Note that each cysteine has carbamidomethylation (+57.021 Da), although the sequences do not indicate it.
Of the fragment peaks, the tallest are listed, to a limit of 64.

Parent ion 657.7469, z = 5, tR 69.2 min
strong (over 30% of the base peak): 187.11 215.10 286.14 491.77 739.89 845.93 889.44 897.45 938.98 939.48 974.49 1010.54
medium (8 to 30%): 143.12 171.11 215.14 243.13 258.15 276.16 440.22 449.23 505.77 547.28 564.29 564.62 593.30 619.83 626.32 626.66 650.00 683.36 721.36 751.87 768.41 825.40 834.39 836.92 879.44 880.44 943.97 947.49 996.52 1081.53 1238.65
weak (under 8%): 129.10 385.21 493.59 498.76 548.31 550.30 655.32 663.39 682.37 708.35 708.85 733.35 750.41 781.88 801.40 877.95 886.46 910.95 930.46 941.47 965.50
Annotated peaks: y2 +EK 276.16, y4 +RD 547.28, y6 +AD 733.35, y7 +T 834.39, y8 +L 947.49, y11++ +RFI 682.37, y12++ +D 739.89, y12+++ 493.59, y14++ +PD 845.93, y14+++ 564.29, y15++ +S 889.44, y15+++ 593.30, y16++ +V 938.98, y16+++ 626.32, y17++ +A 974.49, y17+++ 650.00, y19++ +DV 1081.53, y19+++ 721.36, b2 +LE 243.13, b5 +LGH 550.30, b6 +L 663.39, b7 +S 750.41, b8 +M(ox) 897.45, b8++ 449.23, b9 +L 1010.54, b9++ 505.77, b11 +LD 1238.65, b11++ 619.83, y1-H2O 129.10, y2-H2O 258.15, y8-NH3 930.46, y14-H2O++ 836.92, y15-H2O++ 880.44, b8-H2O 879.44, b8-H2O++ 440.22, a2 215.14, int. LG-CO 143.12, int. LG 171.11, int. VS 187.11, int. DV 215.10, int. DVA 286.14, int. DVAV 385.21, y14+++ iso1 564.62, y16+++ iso1 626.66, y16++ iso1 939.48
First choice: LELGHLSM(ox)LLDVAVSPDDRFILTADRDEK - 99%
PTMs: oxidation on M8 | Molecular formula: C143H234N38O48S | Error: +6.8 ppm | Intensity explained: 85% | Cleavages seen: 19 of 28 | Source protein: tRNA (guanine-N(7)-)-methyltransferase non-catalytic subunit WDR4 (WDR4, P57081) | Residues: 140-168 | Taxon: Homo sapiens | Residues the ladder does not order: L1-E2, L3-H5, P16-D17, R19-I21, A24-D25, R26-D27, E28-K29

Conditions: Source species: Homo sapiens. The enzyme used for digestion was trypsin. The fragmentation method was HCD.